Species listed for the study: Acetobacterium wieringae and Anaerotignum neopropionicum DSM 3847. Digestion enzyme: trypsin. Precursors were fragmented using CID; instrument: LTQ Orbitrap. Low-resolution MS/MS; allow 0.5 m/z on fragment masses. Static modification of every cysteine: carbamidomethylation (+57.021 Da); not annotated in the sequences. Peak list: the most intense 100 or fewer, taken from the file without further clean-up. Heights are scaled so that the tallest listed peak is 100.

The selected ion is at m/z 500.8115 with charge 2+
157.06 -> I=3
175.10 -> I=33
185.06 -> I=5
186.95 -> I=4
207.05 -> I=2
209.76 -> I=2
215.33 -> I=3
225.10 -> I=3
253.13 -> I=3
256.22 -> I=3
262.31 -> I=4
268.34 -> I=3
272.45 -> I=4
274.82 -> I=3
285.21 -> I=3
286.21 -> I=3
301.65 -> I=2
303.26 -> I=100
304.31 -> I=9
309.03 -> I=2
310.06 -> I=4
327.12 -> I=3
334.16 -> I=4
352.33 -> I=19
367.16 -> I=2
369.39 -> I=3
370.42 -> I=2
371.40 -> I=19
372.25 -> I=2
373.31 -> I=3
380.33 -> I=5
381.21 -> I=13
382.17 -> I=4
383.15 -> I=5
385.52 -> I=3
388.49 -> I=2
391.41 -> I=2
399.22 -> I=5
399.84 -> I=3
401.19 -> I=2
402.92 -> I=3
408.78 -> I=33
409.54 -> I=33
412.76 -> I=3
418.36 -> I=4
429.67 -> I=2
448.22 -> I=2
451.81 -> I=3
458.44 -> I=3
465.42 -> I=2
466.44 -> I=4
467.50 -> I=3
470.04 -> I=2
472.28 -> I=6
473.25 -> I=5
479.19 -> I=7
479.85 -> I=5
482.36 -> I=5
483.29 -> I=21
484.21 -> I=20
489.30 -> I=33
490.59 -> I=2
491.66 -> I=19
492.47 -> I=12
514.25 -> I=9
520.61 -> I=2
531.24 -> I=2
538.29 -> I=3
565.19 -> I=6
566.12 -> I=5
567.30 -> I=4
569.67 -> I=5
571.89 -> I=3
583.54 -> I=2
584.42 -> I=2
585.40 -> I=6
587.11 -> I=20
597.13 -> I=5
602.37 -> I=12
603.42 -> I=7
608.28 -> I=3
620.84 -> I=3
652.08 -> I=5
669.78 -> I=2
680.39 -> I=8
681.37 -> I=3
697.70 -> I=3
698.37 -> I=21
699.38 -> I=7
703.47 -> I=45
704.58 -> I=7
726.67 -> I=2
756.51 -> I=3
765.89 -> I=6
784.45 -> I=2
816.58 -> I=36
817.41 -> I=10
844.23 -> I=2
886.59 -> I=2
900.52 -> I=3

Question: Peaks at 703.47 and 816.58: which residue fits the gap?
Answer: The step is 113.11; leucine or isoleucine (L/I) has residue mass 113.08 and matches it.

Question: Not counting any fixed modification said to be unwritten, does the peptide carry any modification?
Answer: No, there is none to report.

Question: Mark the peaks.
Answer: 175.10 y1; 303.26 y2; 418.36 y3; 489.30 y4; 602.37 y5; 703.47 y6; 352.33 y6++; 816.58 y7; 408.78 y7++; 185.06 b2; 399.22 b4; 698.37 b7; 285.21 y2-H2O; 286.21 y2-NH3; 401.19 y3-NH3; 472.28 y4-NH3; 585.40 y5-NH3; 381.21 b4-H2O; 680.39 b7-H2O; 491.66 p-H2O++; 382.17 b4-H2O iso1; 681.37 b7-H2O iso1; 699.38 b7 iso1; 704.58 y6 iso1; 817.41 y7 iso1

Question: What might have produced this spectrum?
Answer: AILTLADKR
Reliability: 0.99